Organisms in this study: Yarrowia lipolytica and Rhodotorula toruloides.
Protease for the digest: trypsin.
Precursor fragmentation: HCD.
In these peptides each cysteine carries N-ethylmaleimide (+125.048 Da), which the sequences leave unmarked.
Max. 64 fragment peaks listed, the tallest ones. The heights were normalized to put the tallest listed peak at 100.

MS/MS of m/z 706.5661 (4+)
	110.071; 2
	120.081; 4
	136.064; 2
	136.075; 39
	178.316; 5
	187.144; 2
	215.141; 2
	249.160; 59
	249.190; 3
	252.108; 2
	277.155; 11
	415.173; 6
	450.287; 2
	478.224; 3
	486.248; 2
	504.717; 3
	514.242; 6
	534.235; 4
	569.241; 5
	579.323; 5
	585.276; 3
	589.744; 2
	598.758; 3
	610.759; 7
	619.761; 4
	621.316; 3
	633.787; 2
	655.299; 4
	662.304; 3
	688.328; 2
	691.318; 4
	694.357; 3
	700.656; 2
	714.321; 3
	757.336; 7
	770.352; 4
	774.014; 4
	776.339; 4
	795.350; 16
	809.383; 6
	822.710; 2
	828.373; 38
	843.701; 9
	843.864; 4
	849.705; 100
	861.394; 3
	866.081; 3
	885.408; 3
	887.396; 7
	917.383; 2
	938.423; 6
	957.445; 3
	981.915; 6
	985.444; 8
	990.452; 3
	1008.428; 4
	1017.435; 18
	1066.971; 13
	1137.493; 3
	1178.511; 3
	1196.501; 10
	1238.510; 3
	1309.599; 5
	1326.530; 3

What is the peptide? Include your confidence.
YIYGGHVAEFM(ox)ETLEEEDDERFK (99%)

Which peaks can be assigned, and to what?
y3 450.29; y4 579.32; y5 694.36; y6 809.38; y7 938.42; y8²⁺ 534.24; y9 1196.50; y9²⁺ 598.76; y10 1309.60; y10²⁺ 655.30; y12²⁺ 770.35; y13²⁺ 843.86; y14²⁺ 917.38; y15²⁺ 981.92; y16²⁺ 1017.44; y17²⁺ 1066.97; y18³⁺ 757.34; y19³⁺ 776.34; y20³⁺ 795.35; y21³⁺ 849.71; y22³⁺ 887.40; b2 277.16; b6 691.32; b9 990.45; y9-H2O 1178.51; y9-H2O²⁺ 589.74; y16-CH4SO²⁺ 985.44; y16-H2O²⁺ 1008.43; b11-H2O²⁺ 633.79; a2 249.16; internal-TL-CO 187.14; internal-TL 215.14; internal-GGH 252.11; internal-YGGH 415.17; immonium H 110.07; immonium F 120.08; immonium Y 136.08

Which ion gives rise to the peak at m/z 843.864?
m/z 843.864 represents y13²⁺, namely the last 13 residues (METLEEEDDERFK), charge 2+.

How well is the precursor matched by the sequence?
The calculated value is m/z 706.5668, and the resulting error is -1.0 ppm.

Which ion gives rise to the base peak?
m/z 849.705 = y21³⁺; the last 21 residues (YGGHVAEFMETLEEEDDERFK), charge 3+.